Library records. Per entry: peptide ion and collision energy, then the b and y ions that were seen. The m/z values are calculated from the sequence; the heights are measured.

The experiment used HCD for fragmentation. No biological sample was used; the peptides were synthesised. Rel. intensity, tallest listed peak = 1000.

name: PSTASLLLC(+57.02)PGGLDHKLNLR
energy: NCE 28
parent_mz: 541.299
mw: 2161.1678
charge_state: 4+
ms2:
  175.1190: 12  # y(1)
  185.0921: 9  # b(2)
  286.1397: 5  # b(3)
  288.2030: 6  # y(2)
  357.1768: 21  # b(4)
  390.7456: 38  # y(6)^2
  402.2459: 9  # y(3)
  407.2350: 90  # y(11)^3
  444.2089: 25  # b(5)
  460.5786: 71  # y(12)^3
  498.2733: 7  # y(13)^3
  515.3300: 17  # y(4)
  533.3118: 26  # y(9)^2
  535.9680: 10  # y(14)^3
  557.2930: 121  # b(6)
  561.8226: 61  # y(10)^2
  610.3489: 1000  # y(11)^2
  643.4250: 14  # y(5)
  670.3770: 187  # b(7)
  690.3643: 248  # y(12)^2
  746.9063: 82  # y(13)^2
  780.4839: 34  # y(6)
  783.4611: 62  # b(8)
  803.4483: 8  # y(14)^2
  895.5108: 17  # y(7)
  943.4918: 8  # b(9)
  1122.6378: 7  # y(10)

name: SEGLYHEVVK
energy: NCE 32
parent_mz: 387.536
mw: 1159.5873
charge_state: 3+
ms2:
  147.1128: 1000  # y(1)
  173.1284: 32  # y(3)^2
  217.0819: 556  # b(2)
  246.1812: 356  # y(2)
  274.1034: 113  # b(3)
  306.1792: 402  # y(5)^2
  345.2496: 230  # y(3)
  387.1874: 42  # b(4)
  387.7109: 620  # y(6)^2
  444.2529: 97  # y(7)^2
  472.7636: 290  # y(8)^2
  474.2922: 457  # y(4)
  537.2849: 10  # y(9)^2
  611.3511: 653  # y(5)
  774.4145: 428  # y(6)
  816.3522: 17  # b(7)
  887.4985: 11  # y(7)
  944.5200: 13  # y(8)

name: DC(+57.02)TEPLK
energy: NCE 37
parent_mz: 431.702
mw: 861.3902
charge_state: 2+
ms2:
  147.1128: 529  # y(1)
  260.1969: 268  # y(2)
  276.0649: 105  # b(2)
  357.2496: 1000  # y(3)
  377.1125: 24  # b(3)
  486.2922: 43  # y(4)
  587.3399: 185  # y(5)
  747.3705: 57  # y(6)

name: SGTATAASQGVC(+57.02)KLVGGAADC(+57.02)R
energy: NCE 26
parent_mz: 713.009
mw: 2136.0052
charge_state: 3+
ms2:
  145.0608: 26  # b(2)
  246.1084: 136  # b(3)
  317.1456: 53  # b(4)
  335.1496: 231  # y(2)
  418.1932: 56  # b(5)
  489.2303: 36  # b(6)
  521.2137: 56  # y(4)
  523.7742: 56  # y(10)^2
  560.2675: 87  # b(7)
  592.2508: 32  # y(5)
  603.7896: 75  # y(11)^2
  610.2904: 187  # b(13)^2
  647.2995: 27  # b(8)
  649.2722: 167  # y(6)
  653.3237: 102  # y(12)^2
  666.8325: 140  # b(14)^2
  681.8345: 149  # y(13)^2
  706.2937: 1000  # y(7)
  716.3666: 65  # b(15)^2
  745.8638: 66  # y(14)^2
  775.3581: 55  # b(9)
  789.3798: 391  # y(15)^2
  805.3621: 307  # y(8)
  824.8983: 473  # y(16)^2
  844.4252: 40  # b(19)^2
  860.4169: 476  # y(17)^2
  901.9387: 32  # b(20)^2
  910.9407: 637  # y(18)^2
  918.4462: 58  # y(9)
  931.4479: 60  # b(11)
  946.4593: 206  # y(19)^2
  996.9831: 44  # y(20)^2
  1091.4786: 69  # b(12)
  1219.5736: 42  # b(13)
  1332.6576: 31  # b(14)

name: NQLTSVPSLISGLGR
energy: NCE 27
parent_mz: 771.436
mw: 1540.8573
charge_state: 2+
ms2:
  175.1190: 10  # y(1)
  232.1404: 22  # y(2)
  243.1088: 420  # b(2)
  345.2245: 3  # y(3)
  356.1928: 228  # b(3)
  402.2459: 16  # y(4)
  450.2691: 11  # y(9)^2
  457.2405: 109  # b(4)
  489.2780: 58  # y(5)
  499.8033: 4  # y(10)^2
  544.2725: 14  # b(5)
  602.3621: 26  # y(6)
  643.3409: 41  # b(6)
  650.3852: 6  # y(13)^2
  715.4461: 8  # y(7)
  802.4781: 17  # y(8)
  899.5309: 1000  # y(9)
  940.5098: 3  # b(9)
  998.5993: 88  # y(10)
  1053.5939: 2  # b(10)
  1085.6313: 193  # y(11)
  1186.6790: 273  # y(12)
  1299.7631: 152  # y(13)